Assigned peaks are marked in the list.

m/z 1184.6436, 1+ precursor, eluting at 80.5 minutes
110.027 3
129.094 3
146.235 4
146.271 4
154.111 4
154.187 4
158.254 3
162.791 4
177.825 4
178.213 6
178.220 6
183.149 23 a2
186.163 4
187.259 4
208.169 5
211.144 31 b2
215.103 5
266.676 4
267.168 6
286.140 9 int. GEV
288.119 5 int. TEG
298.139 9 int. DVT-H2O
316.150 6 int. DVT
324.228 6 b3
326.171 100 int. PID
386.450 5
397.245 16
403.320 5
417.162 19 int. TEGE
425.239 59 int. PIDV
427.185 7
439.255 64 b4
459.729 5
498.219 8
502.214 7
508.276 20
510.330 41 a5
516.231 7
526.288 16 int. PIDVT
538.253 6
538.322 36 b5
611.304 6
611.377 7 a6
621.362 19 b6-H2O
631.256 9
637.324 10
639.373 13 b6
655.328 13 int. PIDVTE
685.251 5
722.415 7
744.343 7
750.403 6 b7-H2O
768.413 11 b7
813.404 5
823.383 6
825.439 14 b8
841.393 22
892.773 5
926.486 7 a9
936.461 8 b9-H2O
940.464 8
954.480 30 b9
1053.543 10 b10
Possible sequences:
* LPIDVTEGEVI - very high, 99%
Modified residues: none
Elemental formula: C53H89N11O19
Calculated mass: 1183.6336 Da
Cleavages seen: 9 of 10
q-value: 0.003
From protein: Polypyrimidine tract-binding protein 1 (PTBP1, P26599)
Residues: 66-76
Taxon: Homo sapiens
Observed mass: 1183.636 Da

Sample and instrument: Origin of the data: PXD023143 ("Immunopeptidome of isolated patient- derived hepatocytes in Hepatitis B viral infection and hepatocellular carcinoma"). The sample was sourced from Homo sapiens. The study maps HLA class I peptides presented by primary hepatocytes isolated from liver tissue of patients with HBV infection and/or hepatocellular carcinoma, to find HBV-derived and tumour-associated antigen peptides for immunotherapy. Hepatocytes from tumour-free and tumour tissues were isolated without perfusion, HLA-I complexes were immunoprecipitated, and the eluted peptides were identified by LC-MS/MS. Sample details: extract: HLA-I bound peptides (immunoprecipitation). Prep note: protease digestion skipped. Fragmentation was carried out by HCD, with Orbitrap Fusion Lumos as the instrument.